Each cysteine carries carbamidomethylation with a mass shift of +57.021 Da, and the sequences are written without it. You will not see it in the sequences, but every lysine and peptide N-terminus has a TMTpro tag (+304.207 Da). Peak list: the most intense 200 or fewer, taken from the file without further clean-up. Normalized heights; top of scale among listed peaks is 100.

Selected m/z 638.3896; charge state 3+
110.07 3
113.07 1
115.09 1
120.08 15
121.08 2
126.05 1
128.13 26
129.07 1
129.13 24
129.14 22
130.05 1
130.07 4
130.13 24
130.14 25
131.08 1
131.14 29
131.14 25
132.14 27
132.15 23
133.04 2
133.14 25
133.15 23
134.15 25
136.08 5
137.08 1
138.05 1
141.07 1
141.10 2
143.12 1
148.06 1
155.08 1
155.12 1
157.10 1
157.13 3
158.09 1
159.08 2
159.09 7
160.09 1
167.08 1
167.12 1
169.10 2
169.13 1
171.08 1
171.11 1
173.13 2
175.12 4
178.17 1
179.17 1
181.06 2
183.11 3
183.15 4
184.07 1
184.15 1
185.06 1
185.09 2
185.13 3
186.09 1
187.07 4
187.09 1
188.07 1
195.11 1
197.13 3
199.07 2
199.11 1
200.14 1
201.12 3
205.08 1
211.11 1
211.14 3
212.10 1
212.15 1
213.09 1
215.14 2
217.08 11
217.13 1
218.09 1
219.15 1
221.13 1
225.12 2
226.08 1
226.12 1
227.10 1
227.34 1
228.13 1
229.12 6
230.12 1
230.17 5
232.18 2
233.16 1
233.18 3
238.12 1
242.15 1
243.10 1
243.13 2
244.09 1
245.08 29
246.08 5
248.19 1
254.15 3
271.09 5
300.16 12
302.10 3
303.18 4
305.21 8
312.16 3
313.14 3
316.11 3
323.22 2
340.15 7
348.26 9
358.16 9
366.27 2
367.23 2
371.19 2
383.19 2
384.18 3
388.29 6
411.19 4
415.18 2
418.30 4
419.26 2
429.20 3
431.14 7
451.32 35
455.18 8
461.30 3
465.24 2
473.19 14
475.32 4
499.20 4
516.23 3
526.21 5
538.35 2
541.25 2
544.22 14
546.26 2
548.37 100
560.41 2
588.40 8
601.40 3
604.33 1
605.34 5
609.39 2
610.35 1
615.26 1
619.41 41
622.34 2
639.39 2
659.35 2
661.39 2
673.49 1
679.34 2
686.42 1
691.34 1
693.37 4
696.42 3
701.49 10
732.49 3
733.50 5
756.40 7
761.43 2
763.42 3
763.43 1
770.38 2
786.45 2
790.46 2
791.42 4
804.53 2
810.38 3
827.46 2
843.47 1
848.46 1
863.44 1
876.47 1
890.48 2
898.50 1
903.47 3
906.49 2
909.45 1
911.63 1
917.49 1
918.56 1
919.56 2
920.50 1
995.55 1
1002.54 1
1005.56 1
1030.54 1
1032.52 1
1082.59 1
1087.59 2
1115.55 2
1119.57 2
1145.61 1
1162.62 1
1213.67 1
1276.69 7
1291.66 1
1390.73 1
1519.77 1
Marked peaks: 120.08: F immonium, 121.08: F immonium isotope, 128.13: reporter ion, 129.13: reporter ion, 129.14: reporter ion, 130.13: reporter ion, 130.14: reporter ion, 131.14: reporter ion, 131.14: reporter ion, 132.14: reporter ion, 132.15: reporter ion, 133.14: reporter ion, 133.15: reporter ion, 134.15: reporter ion, 158.09: y1-NH3, 175.12: y1, 303.18: y2, 305.21: whole tag, 418.30: b1, 475.32: b2, 546.26: y5, 560.41: a3, 588.40: b3, 659.35: y6, 673.49: a4, 701.49: b4, 756.40: y7, 903.47: y8, 911.63: b6, 1002.54: y9
Top candidate: LGIIPLVFPLGADQR
Match confidence: 90%
Also possible: none
Molecular formula: C84[13C]7H150N20[15N]2O22
Calculated mass: 1912.1471 Da
Precursor mass error: -0.0 ppm
Protein: Schlafen family member 5 (Slfn5, A0A096MK60)
Precursor neutral mass: 1912.147 Da
Order taken from the database: P5-L6, G11-D13

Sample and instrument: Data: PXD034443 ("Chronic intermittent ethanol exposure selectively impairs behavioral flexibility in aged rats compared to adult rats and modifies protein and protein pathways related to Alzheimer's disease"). Species: Rattus norvegicus. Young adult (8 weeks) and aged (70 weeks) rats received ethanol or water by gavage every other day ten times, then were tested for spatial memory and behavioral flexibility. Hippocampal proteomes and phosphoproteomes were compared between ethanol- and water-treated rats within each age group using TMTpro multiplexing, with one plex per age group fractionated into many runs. The proteins had been digested by trypsin. Acquired on Q Exactive HF.